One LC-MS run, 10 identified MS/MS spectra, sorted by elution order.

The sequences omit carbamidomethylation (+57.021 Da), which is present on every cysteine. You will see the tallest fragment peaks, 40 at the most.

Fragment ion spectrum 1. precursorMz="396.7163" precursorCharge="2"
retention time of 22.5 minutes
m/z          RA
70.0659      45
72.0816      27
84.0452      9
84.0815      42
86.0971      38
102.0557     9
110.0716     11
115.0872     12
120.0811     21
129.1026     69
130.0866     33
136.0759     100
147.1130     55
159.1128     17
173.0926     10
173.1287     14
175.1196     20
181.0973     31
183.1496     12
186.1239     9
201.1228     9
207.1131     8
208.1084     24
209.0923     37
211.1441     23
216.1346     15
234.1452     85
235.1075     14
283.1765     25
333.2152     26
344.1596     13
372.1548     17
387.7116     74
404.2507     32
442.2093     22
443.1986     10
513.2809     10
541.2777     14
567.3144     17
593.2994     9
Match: QPYAVSK (prob. 99%)
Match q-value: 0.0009 | Order taken from the database: Q1-P2
Assignments:
70.0659: immonium P
72.0816: immonium V
84.0452: immonium Q-NH3
84.0815: immonium K-NH3
129.1026: y1-H2O
130.0866: y1-NH3
136.0759: immonium Y
147.1130: y1
207.1131: internal YA-CO
208.1084: b2-H2O
209.0923: b2-NH3
216.1346: y2-H2O
234.1452: y2
235.1075: internal YA
333.2152: y3
372.1548: b3-NH3
387.7116: precursor-H2O 2+
404.2507: y4
442.2093: b4-H2O
541.2777: b5-H2O
567.3144: y5

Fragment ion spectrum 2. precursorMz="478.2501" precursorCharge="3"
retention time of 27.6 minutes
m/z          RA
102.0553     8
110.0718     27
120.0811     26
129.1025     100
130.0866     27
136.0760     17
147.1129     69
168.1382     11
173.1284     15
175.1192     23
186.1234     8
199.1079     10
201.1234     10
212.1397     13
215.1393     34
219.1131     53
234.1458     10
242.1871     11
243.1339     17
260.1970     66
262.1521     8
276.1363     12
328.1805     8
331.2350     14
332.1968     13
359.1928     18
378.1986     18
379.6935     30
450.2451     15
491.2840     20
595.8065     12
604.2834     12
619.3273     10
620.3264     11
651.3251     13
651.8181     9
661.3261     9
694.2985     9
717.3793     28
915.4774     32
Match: LEM(+15.99)KPTPELGSSK (prob. 99%)
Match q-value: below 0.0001 | Order taken from the database: L1-E2, M3-K4, P5-T6, G10-S11
Assignments:
102.0553: immonium E
129.1025: y1-H2O
130.0866: y1-NH3
147.1129: y1
215.1393: a2
234.1458: y2
243.1339: b2
359.1928: y7 2+
378.1986: y4
491.2840: y5
595.8065: y11 2+
620.3264: y6
651.3251: y12-H2O 2+
651.8181: y12-NH3 2+
717.3793: y7
915.4774: y9

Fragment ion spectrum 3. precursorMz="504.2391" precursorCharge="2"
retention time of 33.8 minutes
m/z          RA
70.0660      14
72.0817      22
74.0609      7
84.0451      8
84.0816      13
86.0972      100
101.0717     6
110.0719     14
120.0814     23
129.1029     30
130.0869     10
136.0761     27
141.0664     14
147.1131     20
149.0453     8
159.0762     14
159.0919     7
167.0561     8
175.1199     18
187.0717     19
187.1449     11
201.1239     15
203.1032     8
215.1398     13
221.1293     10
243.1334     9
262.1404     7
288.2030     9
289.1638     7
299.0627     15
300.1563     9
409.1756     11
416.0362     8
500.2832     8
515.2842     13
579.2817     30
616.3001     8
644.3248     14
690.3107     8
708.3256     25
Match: ADIEGIM(+15.99)DK (prob. 99%)
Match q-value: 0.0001 | Order taken from the database: A1-D2, G5-I6
Assignments:
84.0451: immonium E-H2O
84.0816: immonium K-NH3
86.0972: immonium L/I
129.1029: y1-H2O
130.0869: y1-NH3
147.1131: y1
159.0762: a2
187.0717: b2
215.1398: internal IE-CO
243.1334: internal IE
262.1404: y2
300.1563: b3
409.1756: y3
515.2842: y5-CH4SO
579.2817: y5
644.3248: y6-CH4SO
690.3107: y6-H2O
708.3256: y6

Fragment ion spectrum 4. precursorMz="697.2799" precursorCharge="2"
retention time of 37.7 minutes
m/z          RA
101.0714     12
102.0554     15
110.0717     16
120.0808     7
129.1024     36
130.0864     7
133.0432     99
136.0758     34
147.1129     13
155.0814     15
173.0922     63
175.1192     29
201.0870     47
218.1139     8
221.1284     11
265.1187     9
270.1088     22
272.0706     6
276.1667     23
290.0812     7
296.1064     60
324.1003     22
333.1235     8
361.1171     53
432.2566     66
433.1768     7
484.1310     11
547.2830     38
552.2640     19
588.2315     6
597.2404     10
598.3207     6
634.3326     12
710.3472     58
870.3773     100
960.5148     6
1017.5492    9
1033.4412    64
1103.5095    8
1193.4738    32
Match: AECYCYDGVTR (prob. 99%)
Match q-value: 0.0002 | Order taken from the database: A1-E2, G8-V9
Assignments:
102.0554: immonium E
133.0432: immonium C(cam)
136.0758: immonium Y
173.0922: a2
175.1192: y1
201.0870: b2
272.0706: internal EC-H2O
276.1667: y2
290.0812: internal EC
296.1064: internal CY-CO
324.1003: internal CY
333.1235: a3
361.1171: b3
432.2566: y4
484.1310: internal CYC
547.2830: y5
588.2315: y9-H2O 2+
597.2404: y9 2+
710.3472: y6
870.3773: y7
1033.4412: y8
1193.4738: y9

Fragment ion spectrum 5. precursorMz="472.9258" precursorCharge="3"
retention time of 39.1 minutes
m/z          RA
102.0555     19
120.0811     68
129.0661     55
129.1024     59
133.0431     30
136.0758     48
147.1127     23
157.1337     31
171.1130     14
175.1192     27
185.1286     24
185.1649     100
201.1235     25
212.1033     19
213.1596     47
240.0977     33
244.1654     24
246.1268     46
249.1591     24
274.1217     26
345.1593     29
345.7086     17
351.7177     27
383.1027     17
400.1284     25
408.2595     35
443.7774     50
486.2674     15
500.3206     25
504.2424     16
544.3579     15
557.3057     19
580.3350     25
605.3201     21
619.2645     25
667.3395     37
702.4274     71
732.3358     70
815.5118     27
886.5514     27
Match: EQCLALGTQLRK (prob. 99%)
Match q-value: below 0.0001 | Order taken from the database: E1-Q2, G7-T8, Q9-R11
Assignments:
102.0555: a1
129.1024: y1-H2O
133.0431: immonium C(cam)
147.1127: y1
240.0977: b2-H2O
345.1593: internal CLA
351.7177: y6 2+
400.1284: b3-H2O
408.2595: y7 2+
443.7774: y8 2+
500.3206: y9 2+
544.3579: y4
580.3350: y10 2+
702.4274: y6
815.5118: y7
886.5514: y8

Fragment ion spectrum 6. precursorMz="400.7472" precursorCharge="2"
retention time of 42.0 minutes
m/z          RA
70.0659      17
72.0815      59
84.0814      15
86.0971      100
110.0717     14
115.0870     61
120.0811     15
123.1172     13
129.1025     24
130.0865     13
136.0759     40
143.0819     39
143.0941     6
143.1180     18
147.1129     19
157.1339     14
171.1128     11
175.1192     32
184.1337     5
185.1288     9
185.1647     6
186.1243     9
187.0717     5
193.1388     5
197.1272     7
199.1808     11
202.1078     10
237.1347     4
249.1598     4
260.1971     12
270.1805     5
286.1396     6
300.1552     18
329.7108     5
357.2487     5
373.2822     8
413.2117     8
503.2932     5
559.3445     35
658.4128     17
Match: AAVGELLK (prob. 99%)
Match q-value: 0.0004 | Order taken from the database: G4-E5
Assignments:
72.0815: immonium V
84.0814: immonium K-NH3
86.0971: immonium L/I
115.0870: a2
129.1025: y1-H2O
130.0865: y1-NH3
143.0819: b2
143.1180: internal AV-CO
147.1129: y1
171.1128: internal AV
187.0717: internal GE
260.1971: y2
286.1396: internal VGE
300.1552: internal GEL
329.7108: y6 2+
373.2822: y3
559.3445: y5
658.4128: y6

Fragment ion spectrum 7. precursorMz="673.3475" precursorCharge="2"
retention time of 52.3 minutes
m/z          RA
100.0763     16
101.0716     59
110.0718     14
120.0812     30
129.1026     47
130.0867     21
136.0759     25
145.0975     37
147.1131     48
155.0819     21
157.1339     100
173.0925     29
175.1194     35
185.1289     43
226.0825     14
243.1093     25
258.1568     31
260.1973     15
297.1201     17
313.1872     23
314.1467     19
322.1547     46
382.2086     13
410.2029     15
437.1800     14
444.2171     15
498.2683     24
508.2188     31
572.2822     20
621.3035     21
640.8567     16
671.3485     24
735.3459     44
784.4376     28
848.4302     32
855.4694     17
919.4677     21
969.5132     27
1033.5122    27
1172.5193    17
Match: AIQNALNLADM(+15.99)R (prob. 99%)
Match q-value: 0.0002 | Order taken from the database: A1-I2
Assignments:
101.0716: immonium Q
157.1339: a2
175.1194: y1
185.1289: b2
243.1093: internal QN
258.1568: y2-CH4SO
313.1872: b3
314.1467: internal QNA
322.1547: y2
410.2029: b4-NH3
437.1800: y3
444.2171: y4-CH4SO
498.2683: b5
508.2188: y4
572.2822: y10-H2O 2+
621.3035: y5
671.3485: y6-CH4SO
735.3459: y6
784.4376: y7-CH4SO
848.4302: y7
855.4694: y8-CH4SO
919.4677: y8
969.5132: y9-CH4SO
1033.5122: y9

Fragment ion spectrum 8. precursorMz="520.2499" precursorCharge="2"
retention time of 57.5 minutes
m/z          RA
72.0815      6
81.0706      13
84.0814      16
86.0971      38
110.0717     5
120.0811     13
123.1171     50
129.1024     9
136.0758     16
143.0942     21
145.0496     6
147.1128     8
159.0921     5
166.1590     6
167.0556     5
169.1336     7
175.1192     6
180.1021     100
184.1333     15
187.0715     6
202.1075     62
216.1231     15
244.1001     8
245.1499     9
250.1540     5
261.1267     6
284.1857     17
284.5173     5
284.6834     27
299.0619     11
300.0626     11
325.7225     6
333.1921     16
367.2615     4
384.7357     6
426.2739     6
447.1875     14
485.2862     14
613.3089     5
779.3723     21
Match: LM(+15.99)PSFDWK (prob. 90%)
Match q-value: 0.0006 | Order taken from the database: L1-M2, P3-D6
Assignments:
84.0814: immonium K-NH3
86.0971: immonium L/I
120.0811: immonium F
129.1024: y1-H2O
147.1128: y1
159.0921: immonium W
261.1267: b2
333.1921: y2
779.3723: y6

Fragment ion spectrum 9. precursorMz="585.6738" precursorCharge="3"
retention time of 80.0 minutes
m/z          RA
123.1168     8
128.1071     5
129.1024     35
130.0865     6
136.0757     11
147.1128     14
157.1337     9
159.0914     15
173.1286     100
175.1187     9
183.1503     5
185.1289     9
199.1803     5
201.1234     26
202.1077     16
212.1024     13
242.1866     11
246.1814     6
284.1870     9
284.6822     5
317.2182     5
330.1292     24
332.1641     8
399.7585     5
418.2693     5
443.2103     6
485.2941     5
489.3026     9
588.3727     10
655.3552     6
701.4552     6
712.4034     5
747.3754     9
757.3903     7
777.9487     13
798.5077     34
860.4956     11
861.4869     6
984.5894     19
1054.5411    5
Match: TVDDVLKWPLVATAVK (prob. 99%)
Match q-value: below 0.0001 | Order taken from the database: T1-V2, D3-K7
Assignments:
129.1024: y1-H2O
130.0865: y1-NH3
147.1128: y1
159.0914: immonium W
173.1286: a2
201.1234: b2
242.1866: internal LK
246.1814: y2
317.2182: y3
330.1292: internal VDD
399.7585: y8 2+
418.2693: y4
443.2103: internal DDVL
489.3026: y5
588.3727: y6
701.4552: y7
777.9487: y14 2+
798.5077: y8
984.5894: y9

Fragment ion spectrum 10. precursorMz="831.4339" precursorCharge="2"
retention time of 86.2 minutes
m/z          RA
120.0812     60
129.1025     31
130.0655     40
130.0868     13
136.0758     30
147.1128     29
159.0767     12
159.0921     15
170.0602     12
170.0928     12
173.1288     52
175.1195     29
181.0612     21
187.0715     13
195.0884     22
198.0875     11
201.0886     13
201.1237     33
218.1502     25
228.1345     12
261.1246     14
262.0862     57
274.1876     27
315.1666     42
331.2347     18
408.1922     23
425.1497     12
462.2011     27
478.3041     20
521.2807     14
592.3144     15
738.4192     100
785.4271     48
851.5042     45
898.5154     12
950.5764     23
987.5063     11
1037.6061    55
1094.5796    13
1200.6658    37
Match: SLNM(+15.99)YSVLPYFLAK (prob. 99%)
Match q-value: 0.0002 | Order taken from the database: S1-L2, P9-Y10
Assignments:
120.0812: immonium F
129.1025: y1-H2O
130.0868: y1-NH3
136.0758: immonium Y
147.1128: y1
173.1288: a2
201.1237: b2
218.1502: y2
228.1345: internal LN
261.1246: internal PY
262.0862: internal NM(+15.99)
315.1666: b3
331.2347: y3
408.1922: internal PYF
425.1497: internal NM(+15.99)Y
462.2011: b4
478.3041: y4
592.3144: internal PYFLA
738.4192: y6
851.5042: y7
950.5764: y8
1037.6061: y9
1200.6658: y10

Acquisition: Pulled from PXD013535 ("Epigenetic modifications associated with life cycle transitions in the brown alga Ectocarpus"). Origin (species): Ectocarpus siliculosus. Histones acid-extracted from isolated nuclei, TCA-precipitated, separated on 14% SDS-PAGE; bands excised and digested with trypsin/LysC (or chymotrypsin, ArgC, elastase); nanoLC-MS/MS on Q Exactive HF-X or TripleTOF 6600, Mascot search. The sample: strain: Ec32; material: histones from isolated nuclei; extract: acid-extracted histones, SDS-PAGE gel band, protease digest. Proteolysis: trypsin. Precursors were fragmented using HCD; instrument: Q Exactive HF-X.